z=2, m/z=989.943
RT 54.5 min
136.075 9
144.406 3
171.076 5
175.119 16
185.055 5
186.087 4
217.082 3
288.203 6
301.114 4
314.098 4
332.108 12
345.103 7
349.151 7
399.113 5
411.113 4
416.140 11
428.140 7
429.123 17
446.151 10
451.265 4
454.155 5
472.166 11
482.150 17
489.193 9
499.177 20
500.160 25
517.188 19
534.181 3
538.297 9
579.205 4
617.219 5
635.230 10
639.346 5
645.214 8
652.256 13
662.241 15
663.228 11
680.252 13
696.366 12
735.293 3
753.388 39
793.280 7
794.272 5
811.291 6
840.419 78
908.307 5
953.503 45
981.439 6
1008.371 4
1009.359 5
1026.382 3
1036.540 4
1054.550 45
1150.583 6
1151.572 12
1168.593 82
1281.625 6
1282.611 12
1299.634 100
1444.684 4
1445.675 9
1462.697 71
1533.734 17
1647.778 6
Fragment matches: y1 +R (175.119) | y2 +L (288.203) | y3 +Y (451.265) | y4 +S (538.297) | y5 +T (639.346) | y6 +G (696.366) | y7 +G (753.388) | y8 +S (840.419) | y9 +L (953.503) | y10 +T (1054.550) | y11 +N (1168.593) | y12 +M (1299.634) | y13 +Y (1462.697) | y14 +A (1533.734) | y15 +N (1647.778) | b2 +TN[Deamidated] (217.082) | b3 +D (332.108) | b4 +N (446.151) | b5 +A (517.188) | b6 +Y (680.252) | b7 +M (811.291) | b9 +NT (1026.382) | y10-H2O (1036.540) | y11-H2O (1150.583) | y11-NH3 (1151.572) | y12-H2O (1281.625) | y12-NH3 (1282.611) | y13-H2O (1444.684) | y13-NH3 (1445.675) | b3-H2O (314.098) | b4-H2O (428.140) | b4-NH3 (429.123) | b5-H2O (499.177) | b5-NH3 (500.160) | b6-H2O (662.241) | b6-NH3 (663.228) | b7-H2O (793.280) | b7-NH3 (794.272) | b8-NH3 (908.307) | b9-H2O (1008.371) | b9-NH3 (1009.359) | a5 (489.193) | a6 (652.256) | int NA (186.087) | int DNA (301.114) | int N[Deamidated]DN (345.103) | int NAY (349.151) | int N[Deamidated]DNA (416.140) | immonium Y (136.075)
Leading candidate: TN[Deamidated]DNAYMNTLSGGTSYLR, probability 98%
PTMs: deamidation on N2
Matched intensity: 90%
Cleavages seen: 16 of 17
Measured neutral mass: 1977.871 Da
Order taken from the database: T1-N2

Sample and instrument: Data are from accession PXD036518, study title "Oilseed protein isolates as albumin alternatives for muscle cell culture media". Recorded for this sample: organism: Brassica napus; material: rapeseed protein isolate; extract: alkaline extraction, acid precipitation, soluble at pH 7.2, ultrafiltration 3 kDa. Proteolysis: trypsin. The instrument in this experiment was Orbitrap Exploris 480; ions were fragmented by HCD.